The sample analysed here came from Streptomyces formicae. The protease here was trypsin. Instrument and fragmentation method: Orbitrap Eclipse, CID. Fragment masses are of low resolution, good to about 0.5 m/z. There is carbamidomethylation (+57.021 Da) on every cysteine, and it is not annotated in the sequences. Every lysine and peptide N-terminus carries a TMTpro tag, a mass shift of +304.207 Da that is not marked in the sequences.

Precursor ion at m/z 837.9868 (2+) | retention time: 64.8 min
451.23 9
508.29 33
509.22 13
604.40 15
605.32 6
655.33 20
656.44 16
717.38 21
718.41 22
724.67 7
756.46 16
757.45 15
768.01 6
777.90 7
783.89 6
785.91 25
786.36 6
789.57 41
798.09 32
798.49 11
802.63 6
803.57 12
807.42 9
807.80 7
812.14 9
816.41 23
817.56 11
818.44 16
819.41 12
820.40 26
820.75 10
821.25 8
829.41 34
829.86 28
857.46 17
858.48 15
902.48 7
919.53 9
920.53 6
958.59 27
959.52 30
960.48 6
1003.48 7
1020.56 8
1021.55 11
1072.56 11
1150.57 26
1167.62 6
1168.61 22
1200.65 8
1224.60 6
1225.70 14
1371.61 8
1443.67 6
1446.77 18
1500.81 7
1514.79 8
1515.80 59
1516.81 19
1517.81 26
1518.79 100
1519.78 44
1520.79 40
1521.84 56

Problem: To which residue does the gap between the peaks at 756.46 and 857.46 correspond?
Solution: Taking the difference yields 101.00, in agreement with threonine (T), residue mass 101.05.

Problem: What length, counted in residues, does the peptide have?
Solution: Peptide length = 10 residues.

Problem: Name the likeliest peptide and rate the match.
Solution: GNQLTTTFGK, firm, 99%

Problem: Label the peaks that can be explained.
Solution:
* 451.23 = y1 +K
* 508.29 = y2 +G
* 655.33 = y3 +F
* 756.46 = y4 +T
* 857.46 = y5 +T
* 958.59 = y6 +T
* 604.40 = b3 +GNQ
* 717.38 = b4 +L
* 818.44 = b5 +T
* 919.53 = b6 +T
* 1020.56 = b7 +T
* 1167.62 = b8 +F
* 1224.60 = b9 +G
* 902.48 = b6-NH3
* 1003.48 = b7-NH3
* 1150.57 = b8-NH3
* 829.41 = parent-H2O²⁺
* 509.22 = y2+i
* 605.32 = b3+i
* 920.53 = b6+i

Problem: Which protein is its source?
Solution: SD-repeat containing protein B domain-containing protein (KY5_0206c, A0A291Q152), residues 577 to 586.

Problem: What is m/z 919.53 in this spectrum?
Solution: Peak at m/z 919.53, assigned b6: the first 6 residues (GNQLTT), charge 1+.

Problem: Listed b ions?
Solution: b3, b4, b5, b6, b7, b8 and b9.

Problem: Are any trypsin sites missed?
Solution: None present.